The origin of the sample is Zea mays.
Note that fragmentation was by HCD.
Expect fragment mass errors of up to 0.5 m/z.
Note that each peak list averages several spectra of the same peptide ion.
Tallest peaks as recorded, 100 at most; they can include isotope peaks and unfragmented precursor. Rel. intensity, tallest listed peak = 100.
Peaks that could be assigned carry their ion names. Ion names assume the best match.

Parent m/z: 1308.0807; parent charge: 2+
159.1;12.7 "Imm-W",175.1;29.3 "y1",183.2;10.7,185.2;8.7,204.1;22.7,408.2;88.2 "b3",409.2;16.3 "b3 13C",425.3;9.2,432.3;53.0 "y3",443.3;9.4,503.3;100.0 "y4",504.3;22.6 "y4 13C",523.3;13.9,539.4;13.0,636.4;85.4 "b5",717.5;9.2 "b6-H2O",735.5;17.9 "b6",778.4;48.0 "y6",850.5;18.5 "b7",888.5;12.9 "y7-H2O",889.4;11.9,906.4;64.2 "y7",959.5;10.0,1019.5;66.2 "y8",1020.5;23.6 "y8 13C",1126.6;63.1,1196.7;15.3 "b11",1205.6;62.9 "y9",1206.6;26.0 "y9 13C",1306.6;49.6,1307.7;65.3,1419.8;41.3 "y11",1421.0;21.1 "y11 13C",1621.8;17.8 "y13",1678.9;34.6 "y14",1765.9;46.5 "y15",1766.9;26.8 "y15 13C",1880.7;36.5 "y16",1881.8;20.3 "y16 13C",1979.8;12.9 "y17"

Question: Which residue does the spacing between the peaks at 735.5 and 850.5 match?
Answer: The gap equals 115.0 and corresponds to aspartate (D), which has a residue mass of 115.0.

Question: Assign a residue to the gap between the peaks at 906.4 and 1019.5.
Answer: Gap of 113.1 observed, consistent with residue mass 113.1 for leucine or isoleucine (L/I).

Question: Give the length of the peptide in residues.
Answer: The peptide is 22 residues long.

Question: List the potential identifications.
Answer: PYFLDVDSGSDLTWLQC[Carbamidomethyl]DAPC[Carbamidomethyl]R (99%)

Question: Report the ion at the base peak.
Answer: m/z 503.3 is labelled y4, which refers to the last 4 residues (APCR), charge 1+.